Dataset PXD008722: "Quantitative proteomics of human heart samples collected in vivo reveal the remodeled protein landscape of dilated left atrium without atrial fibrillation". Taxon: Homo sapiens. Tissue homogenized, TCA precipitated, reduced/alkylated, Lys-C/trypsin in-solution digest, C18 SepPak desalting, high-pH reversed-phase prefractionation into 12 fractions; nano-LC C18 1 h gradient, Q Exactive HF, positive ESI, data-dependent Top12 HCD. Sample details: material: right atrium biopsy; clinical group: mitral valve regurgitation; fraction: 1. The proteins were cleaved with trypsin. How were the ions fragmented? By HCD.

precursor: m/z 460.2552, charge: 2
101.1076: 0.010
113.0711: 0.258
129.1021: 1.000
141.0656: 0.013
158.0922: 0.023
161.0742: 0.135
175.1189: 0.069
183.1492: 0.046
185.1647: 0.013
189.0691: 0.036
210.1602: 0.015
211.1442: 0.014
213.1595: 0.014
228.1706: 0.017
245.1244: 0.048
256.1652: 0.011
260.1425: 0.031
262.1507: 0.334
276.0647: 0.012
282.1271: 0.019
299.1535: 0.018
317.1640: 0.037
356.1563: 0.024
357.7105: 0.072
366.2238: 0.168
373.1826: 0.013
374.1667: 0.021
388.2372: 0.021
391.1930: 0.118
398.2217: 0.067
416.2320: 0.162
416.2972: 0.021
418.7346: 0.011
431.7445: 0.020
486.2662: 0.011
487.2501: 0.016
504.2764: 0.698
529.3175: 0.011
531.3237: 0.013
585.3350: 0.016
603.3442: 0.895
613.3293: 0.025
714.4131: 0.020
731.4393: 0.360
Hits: {"GMKVIESR": 0.99}
Cleavages seen: 7 of 7
Taxon: Homo sapiens
Neutral mass: 918.496 Da
Assigned peaks: imm. K = 101.1076, y1-NH3+ = 158.0922, a2+ = 161.0742, y1+ = 175.1189, VI-CO internal = 185.1647, b2+ = 189.0691, VI internal = 213.1595, KV internal = 228.1706, y2-NH3+ = 245.1244, MK internal = 260.1425, y2+ = 262.1507, b3-H2O+ = 299.1535, b3+ = 317.1640, y6-NH3++ = 357.7105, y6++ = 366.2238, y3-H2O+ = 373.1826, y3-NH3+ = 374.1667, a4+ = 388.2372, y3+ = 391.1930, b4-H2O+ = 398.2217, b4+ = 416.2320, y7++ = 431.7445, y4-H2O+ = 486.2662, y4-NH3+ = 487.2501, y4+ = 504.2764, b5+ = 529.3175, y5-H2O+ = 585.3350, y5+ = 603.3442, y6-NH3+ = 714.4131, y6+ = 731.4393